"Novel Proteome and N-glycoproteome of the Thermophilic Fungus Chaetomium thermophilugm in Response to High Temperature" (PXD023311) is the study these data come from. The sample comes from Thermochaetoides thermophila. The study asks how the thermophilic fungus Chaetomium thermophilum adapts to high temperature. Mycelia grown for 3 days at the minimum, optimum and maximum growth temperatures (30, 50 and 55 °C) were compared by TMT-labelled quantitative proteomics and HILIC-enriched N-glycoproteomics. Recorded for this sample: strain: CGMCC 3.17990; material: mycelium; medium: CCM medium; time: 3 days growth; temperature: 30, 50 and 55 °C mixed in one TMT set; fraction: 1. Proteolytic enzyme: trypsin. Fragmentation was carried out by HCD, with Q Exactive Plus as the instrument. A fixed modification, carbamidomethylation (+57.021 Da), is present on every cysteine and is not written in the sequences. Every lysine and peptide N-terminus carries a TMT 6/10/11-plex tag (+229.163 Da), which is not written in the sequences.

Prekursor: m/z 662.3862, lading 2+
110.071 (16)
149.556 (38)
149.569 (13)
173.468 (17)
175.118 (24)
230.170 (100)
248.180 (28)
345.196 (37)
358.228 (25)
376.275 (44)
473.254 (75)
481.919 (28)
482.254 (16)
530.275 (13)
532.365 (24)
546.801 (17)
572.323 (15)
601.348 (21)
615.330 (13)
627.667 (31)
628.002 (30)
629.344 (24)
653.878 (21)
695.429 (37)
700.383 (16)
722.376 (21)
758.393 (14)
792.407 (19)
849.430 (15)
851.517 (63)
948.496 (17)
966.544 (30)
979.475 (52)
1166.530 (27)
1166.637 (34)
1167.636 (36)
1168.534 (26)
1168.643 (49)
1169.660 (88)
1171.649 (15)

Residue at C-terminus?
The residue is lysine (K).

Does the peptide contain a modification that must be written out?
Yep: deamidation on N2.

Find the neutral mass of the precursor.
Neutral mass = 2 × (m/z − 1.00728) = 1322.758 Da.

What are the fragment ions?
376.275 (y1 +K), 532.365 (y3 +GV), 695.429 (y4 +Y), 851.517 (y6 +GV), 966.544 (y7 +N[+0.9840]), 358.228 (b1 +Q), 473.254 (b2 +N[+0.9840]), 530.275 (b3 +G), 629.344 (b4 +V), 792.407 (b5 +Y), 849.430 (b6 +G), 948.496 (b7 +V), 601.348 (a4), 653.878 (p-NH3^2), 230.170 (tag ion)

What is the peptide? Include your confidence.
1. QN[+0.9840]GVYGVK: 99%

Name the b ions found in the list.
b1, b2, b3, b4, b5, b6 and b7.

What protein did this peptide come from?
dihydroorotase (CTHT_0063400, G0SED9, Chaetomium thermophilum), residues 95 to 102.

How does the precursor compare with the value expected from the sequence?
The expected m/z is 662.3873, making the error -1.6 ppm.